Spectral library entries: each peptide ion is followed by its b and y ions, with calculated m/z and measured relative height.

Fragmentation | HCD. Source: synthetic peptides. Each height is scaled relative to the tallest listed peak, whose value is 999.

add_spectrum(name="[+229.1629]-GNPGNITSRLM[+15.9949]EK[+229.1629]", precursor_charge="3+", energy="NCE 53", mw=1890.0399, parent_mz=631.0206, peak_list=[
    (401.2346, 999, "b2"),
    (287.1917, 470, "b1"),
    (669.3517, 380, "b5"),
    (376.2757, 290, "y1"),
    (555.3088, 190, "b4"),
    (505.3183, 120, "y2"),
    (498.2874, 60, "b3"),
    (782.4358, 40, "b6"),
    (253.1628, 30, "y2^2"),
    (383.2225, 30, "y4^2"),
    (563.8120, 20, "b9^2"),
    (883.4835, 20, "b7"),
    (970.5155, 20, "b8")
])

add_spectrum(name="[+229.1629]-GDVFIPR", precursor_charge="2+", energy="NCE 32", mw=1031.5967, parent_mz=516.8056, peak_list=[
    (648.3555, 999, "b4"),
    (761.4395, 759, "b5"),
    (631.3926, 659, "y5"),
    (402.2186, 579, "b2"),
    (501.2870, 320, "b3"),
    (272.1717, 310, "y2"),
    (175.1190, 260, "y1"),
    (532.3242, 70, "y4"),
    (858.4922, 70, "b6"),
    (746.4196, 60, "y6"),
    (385.2558, 50, "y3"),
    (287.1917, 30, "b1")
])

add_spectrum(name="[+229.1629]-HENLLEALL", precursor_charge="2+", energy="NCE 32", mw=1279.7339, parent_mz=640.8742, peak_list=[
    (483.2663, 999, "b6^2"),
    (362.2030, 639, "b4^2"),
    (518.7849, 400, "b7^2"),
    (418.7450, 290, "b5^2"),
    (723.3987, 200, "b4"),
    (1036.5625, 140, "b7"),
    (245.1860, 100, "y2"),
    (965.5254, 90, "b6"),
    (836.4828, 70, "b5"),
    (610.3146, 60, "b3"),
    (496.2717, 30, "b2"),
    (367.2291, 20, "b1"),
    (132.1019, 10, "y1")
])

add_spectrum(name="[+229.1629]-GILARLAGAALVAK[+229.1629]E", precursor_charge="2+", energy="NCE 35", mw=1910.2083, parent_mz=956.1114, peak_list=[
    (882.5848, 999, "b14^2"),
    (576.3555, 589, "y3"),
    (505.3183, 490, "y2"),
    (675.4238, 290, "y4"),
    (400.2757, 250, "b2"),
    (740.4980, 240, "b5"),
    (618.9031, 180, "b11^2"),
    (987.6036, 150, "y8"),
    (513.3598, 130, "b3"),
    (668.4373, 130, "b12^2"),
    (1335.8674, 130, "b12"),
    (287.1917, 120, "b1"),
    (584.3969, 120, "b4"),
    (1236.7990, 120, "b11"),
    (1058.6407, 110, "y9"),
    (1171.7247, 110, "y10"),
    (562.3611, 100, "b10^2"),
    (703.9559, 100, "b13^2"),
    (788.5079, 90, "y5"),
    (853.5821, 80, "b6"),
    (859.5450, 80, "y6"),
    (1123.7148, 80, "b10"),
    (1406.9045, 80, "b13"),
    (148.0604, 50, "y1")
])

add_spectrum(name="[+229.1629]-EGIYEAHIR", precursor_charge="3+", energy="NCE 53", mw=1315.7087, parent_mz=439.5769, peak_list=[
    (416.2343, 999, "b2"),
    (359.2128, 749, "b1"),
    (175.1190, 390, "y1"),
    (288.2030, 190, "y2"),
    (529.3184, 150, "b3"),
    (213.1346, 70, "y3^2"),
    (496.2990, 70, "y4"),
    (425.2619, 60, "y3"),
    (625.3416, 20, "y5")
])

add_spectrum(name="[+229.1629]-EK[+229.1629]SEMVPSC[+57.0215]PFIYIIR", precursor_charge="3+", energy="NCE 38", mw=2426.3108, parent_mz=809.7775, peak_list=[
    (532.2966, 999, "b5^2"),
    (466.7763, 949, "b4^2"),
    (581.8307, 579, "b6^2"),
    (1265.6711, 400, "y10"),
    (921.5557, 350, "y7"),
    (175.1190, 170, "y1"),
    (753.8885, 160, "b9^2"),
    (1063.5858, 140, "b5"),
    (932.5453, 130, "b4"),
    (564.3504, 120, "y4"),
    (1168.6183, 100, "y9"),
    (1162.6542, 90, "b6"),
    (677.4344, 80, "y5"),
    (875.9490, 80, "b11^2"),
    (673.8732, 70, "b8^2"),
    (824.5029, 70, "y6"),
    (1081.5863, 70, "y8"),
    (359.2128, 50, "b1"),
    (402.2550, 50, "b3^2"),
    (633.3392, 50, "y10^2"),
    (401.2871, 40, "y3"),
    (288.2030, 30, "y2"),
    (541.2968, 30, "y8^2"),
    (630.3571, 30, "b7^2"),
    (1364.7395, 30, "y11"),
    (358.7390, 20, "b2^2"),
    (461.2815, 20, "y7^2"),
    (716.4707, 20, "b2"),
    (1035.0599, 20, "y15^2"),
    (682.8734, 10, "y11^2"),
    (803.5027, 10, "b3"),
    (1127.1068, 10, "b15^2"),
    (1495.7800, 10, "y12")
])